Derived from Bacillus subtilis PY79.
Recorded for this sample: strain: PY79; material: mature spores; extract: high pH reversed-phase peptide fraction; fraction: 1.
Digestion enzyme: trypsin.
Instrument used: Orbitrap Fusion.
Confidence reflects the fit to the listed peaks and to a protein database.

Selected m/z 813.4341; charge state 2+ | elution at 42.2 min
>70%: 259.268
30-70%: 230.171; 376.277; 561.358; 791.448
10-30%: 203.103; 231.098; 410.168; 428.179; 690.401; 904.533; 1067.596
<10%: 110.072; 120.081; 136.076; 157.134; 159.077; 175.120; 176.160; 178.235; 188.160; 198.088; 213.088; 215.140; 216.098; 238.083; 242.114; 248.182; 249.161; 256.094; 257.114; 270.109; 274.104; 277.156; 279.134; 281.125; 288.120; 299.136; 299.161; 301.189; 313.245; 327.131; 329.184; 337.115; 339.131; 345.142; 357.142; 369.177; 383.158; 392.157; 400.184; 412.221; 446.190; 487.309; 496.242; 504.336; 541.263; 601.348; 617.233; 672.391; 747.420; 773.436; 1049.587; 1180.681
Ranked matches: {"TEGSAIYLTEGQK(tmt)": "firm"}
PTMs: a TMT 6/10/11-plex tag on K13
Theoretical neutral mass: 1624.8511 Da
Precursor mass error: +1.6 ppm
Matched intensity: 66%
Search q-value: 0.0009
Species: Bacillus subtilis
Stretches of unproven order: T1-E2, S4-A5
Marked peaks: y1 (376.277), y2 (504.336), y3 (561.358), y4 (690.401), y5 (791.448), y6 (904.533), y7 (1067.596), y8 (1180.681), b2 (231.098), b3 (288.120), b5 (446.190), y2-NH3 (487.309), y4-H2O (672.391), y5-H2O (773.436), y7-H2O (1049.587), b2-H2O (213.088), b3-H2O (270.109), b4-H2O (357.142), b5-H2O (428.179), b6-H2O (541.263), a2 (203.103), internal SA (159.077), internal GSA-H2O (198.088), internal LT (215.140), internal GSA (216.098), internal IY-CO (249.161), internal EGS-H2O (256.094), internal EGS (274.104), internal IY (277.156), internal GSAI (329.184), internal EGSA (345.142), imm. Y (136.076), intact tag (230.171)